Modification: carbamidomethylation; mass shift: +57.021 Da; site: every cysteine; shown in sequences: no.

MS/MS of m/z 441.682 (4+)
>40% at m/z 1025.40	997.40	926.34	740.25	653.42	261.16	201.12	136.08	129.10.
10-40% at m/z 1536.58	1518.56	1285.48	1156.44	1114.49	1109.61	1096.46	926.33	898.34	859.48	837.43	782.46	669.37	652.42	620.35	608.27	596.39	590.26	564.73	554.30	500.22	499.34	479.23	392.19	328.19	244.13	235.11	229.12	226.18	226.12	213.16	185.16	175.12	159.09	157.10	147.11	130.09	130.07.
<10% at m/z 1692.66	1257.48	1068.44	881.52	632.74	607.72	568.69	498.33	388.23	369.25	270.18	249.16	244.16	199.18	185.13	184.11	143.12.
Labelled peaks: 147.11 is y1 | 261.16 is y2 | 392.19 is y3 | 479.23 is y4 | 608.27 is y5 | 632.74 is y10^2+ | 1536.58 is y13 | 1692.66 is y15 | 740.25 is b8 | 926.33 is b9 | 1025.40 is b10 | 1156.44 is b11 | 1285.48 is b12 | 129.10 is y1-H2O | 130.09 is y1-NH3 | 244.13 is y2-NH3 | 590.26 is y5-H2O | 1518.56 is y13-H2O | 898.34 is a9 | 997.40 is a10 | 159.09 is Imm-W
Best match: AGVNASSDWVMESMNK with a calcium ion in place of two protons (+37.947 Da) (unlocalised)
Conf.: fairly confident
Measured neutral mass: 1762.699 Da

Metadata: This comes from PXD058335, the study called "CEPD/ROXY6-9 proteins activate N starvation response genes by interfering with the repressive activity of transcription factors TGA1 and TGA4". The sample material stems from Arabidopsis thaliana. Sample details: strain: Col-0; material: root; treatment: biotin 150 µM, 1 h; extract: streptavidin pull-down of biotinylated proteins. enzyme=trypsin. MS instrument: Q Exactive HF. Processing: isotope clusters collapsed and converted to charge 1; other peaks left as measured.